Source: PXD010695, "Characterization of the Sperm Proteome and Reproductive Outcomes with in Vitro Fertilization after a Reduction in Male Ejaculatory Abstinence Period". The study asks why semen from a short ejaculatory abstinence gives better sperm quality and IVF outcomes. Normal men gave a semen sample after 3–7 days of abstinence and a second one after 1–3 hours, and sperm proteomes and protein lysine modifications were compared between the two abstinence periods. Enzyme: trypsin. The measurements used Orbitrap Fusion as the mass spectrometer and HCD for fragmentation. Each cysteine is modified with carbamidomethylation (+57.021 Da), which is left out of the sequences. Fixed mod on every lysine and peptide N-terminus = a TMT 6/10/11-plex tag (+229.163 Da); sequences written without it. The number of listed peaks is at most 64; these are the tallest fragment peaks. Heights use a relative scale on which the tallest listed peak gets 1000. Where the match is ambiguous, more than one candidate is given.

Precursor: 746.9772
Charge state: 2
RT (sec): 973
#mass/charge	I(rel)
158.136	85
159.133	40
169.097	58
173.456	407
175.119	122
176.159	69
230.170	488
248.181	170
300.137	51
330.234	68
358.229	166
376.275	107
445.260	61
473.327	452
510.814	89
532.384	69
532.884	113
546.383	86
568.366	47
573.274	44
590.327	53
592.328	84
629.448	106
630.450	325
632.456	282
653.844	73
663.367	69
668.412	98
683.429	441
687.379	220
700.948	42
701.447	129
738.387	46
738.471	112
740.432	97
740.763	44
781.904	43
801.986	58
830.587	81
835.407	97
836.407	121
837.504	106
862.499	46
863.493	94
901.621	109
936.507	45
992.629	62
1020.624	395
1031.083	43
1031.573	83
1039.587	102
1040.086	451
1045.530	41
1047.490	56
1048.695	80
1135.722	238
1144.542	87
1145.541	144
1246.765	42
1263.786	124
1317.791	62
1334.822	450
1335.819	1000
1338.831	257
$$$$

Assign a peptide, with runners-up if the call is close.
QSFAKPK
Assignment confidence: 99%

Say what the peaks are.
{"whole tag": 230.170, "a1": 330.234, "b1": 358.229, "y1": 376.275, "b2": 445.260, "y2": 473.327, "b5 2+": 510.814, "y6 2+": 568.366, "b3": 592.328, "b4": 663.367, "y3": 830.587, "y4": 901.621, "a5": 992.629, "b5": 1020.624, "y5": 1048.695, "y6": 1135.722}

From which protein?
Twinfilin-1 (TWF1, Q12792), residues 321 to 327.

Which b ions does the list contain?
b1, b2, b3, b4 and b5.

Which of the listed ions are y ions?
y1, y2, y3, y4, y5 and y6.

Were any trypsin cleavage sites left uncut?
No, none.